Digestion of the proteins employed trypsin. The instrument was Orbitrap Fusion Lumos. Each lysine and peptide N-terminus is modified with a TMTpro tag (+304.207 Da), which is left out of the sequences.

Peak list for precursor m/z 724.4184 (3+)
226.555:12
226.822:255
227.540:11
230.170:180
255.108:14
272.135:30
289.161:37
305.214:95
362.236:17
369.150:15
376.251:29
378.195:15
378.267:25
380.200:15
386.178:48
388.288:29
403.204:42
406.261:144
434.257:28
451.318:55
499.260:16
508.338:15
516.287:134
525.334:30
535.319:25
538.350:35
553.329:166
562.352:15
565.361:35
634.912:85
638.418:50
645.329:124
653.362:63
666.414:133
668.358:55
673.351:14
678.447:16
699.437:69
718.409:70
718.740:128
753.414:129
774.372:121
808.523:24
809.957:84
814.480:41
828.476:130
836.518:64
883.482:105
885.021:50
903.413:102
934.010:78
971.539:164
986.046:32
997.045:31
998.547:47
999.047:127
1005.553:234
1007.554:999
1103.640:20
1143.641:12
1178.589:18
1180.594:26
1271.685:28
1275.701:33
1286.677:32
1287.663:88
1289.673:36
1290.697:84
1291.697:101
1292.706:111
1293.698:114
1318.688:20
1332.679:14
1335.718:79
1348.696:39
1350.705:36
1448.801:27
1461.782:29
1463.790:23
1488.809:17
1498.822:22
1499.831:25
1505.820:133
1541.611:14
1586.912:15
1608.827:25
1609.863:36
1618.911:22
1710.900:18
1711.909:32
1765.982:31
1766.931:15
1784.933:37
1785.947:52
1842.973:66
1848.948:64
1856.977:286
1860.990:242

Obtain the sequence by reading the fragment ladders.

The neutral mass calculated from the precursor m/z 724.4184 and charge 3+ is 2170.233 Da.

y series (read from the C-terminus; start 19.018, water plus a proton):
y2 289.161: +270.143 = a gap, perhaps N + R
y3 403.204: +114.043 = N
y4 516.287: +113.083 = L/I
y5 645.329: +129.042 = E
y6 774.372: +129.043 = E
y7 903.413: +129.041 = E
y8 1335.718: +432.305 = K(+304.21)
y9 1448.801: +113.083 = L/I
y10 1505.820: +57.019 = G
y11 1618.911: +113.091 = L/I
y12 1765.982: +147.071 = F
Last y -> MH+ (whole peptide): 405.26 = T with the terminal +304.21

b ladder from the N-terminus, baseline proton = 1.007:
b1 406.261: +405.254 = T with the terminal +304.21
b2 553.329: +147.068 = F
b3 666.414: +113.085 = L/I
b5 836.518: +170.104 = a gap, perhaps A + V, or G + L/I

Combined: TFLGLKEEELN(270.143 Da). These steps give only the mass of each gap. Leu and Ile weigh the same, so both are written L.

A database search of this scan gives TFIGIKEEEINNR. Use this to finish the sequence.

270.143 Da is NR, whose residues add up to 270.144.
Total: 2170.224 Da calculated, 2170.233 Da from the precursor.

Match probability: 0.99
Assignments: 289.161 y2, 403.204 y3, 516.287 y4, 645.329 y5, 774.372 y6, 903.413 y7, 1335.718 y8, 668.358 y8²⁺, 1448.801 y9, 1505.820 y10, 753.414 y10²⁺, 1618.911 y11, 809.957 y11²⁺, 1765.982 y12, 883.482 y12²⁺, 406.261 b1, 553.329 b2, 666.414 b3, 836.518 b5, 634.912 b6²⁺, 699.437 b7²⁺, 828.476 b9²⁺, 885.021 b10²⁺, 272.135 y2-NH3, 386.178 y3-NH3, 499.260 y4-NH3, 1318.688 y8-NH3, 535.319 b2-H2O, 378.267 a1, 525.334 a2, 638.418 a3, 808.523 a5, 718.409 parent-H2O³⁺, 718.740 parent-NH3³⁺, 305.214 whole tag